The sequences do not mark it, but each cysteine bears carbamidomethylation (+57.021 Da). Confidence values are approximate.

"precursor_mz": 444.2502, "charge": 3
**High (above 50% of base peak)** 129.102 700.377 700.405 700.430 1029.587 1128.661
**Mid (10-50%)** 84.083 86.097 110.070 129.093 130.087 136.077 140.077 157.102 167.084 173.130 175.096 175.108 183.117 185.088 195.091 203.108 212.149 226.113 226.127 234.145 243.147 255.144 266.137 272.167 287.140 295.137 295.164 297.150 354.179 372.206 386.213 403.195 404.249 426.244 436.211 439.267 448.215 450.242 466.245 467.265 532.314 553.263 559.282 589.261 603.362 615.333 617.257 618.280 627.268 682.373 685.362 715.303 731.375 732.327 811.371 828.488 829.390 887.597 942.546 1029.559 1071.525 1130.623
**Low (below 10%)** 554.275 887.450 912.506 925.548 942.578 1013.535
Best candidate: TTVSNKPAQGISK [very high, 99%]
PTMs: none; Theoretical neutral mass: 1329.7252 Da; Precursor error: +2.7 ppm; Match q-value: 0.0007; Neutral mass: 1329.729 Da; Order not fixed by the main ion series: G10-I11, S12-K13
Ion assignments:
234.145 y2
404.249 y4
532.314 y5
603.362 y6
700.405 y7
828.488 y8
942.546 y9
1029.559 y10
1128.661 y11
615.333 y12^2
203.108 b2
129.102 y1-18
130.087 y1-17
682.373 y7-18
925.548 y9-17
185.088 b2-18
175.108 a2
354.179 int. PAQG
386.213 int. QGIS
467.265 int. PAQGI
84.083 immonium K-17
86.097 immonium L/I

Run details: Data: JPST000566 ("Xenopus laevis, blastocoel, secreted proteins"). Taxon: Xenopus laevis. Digested with trypsin.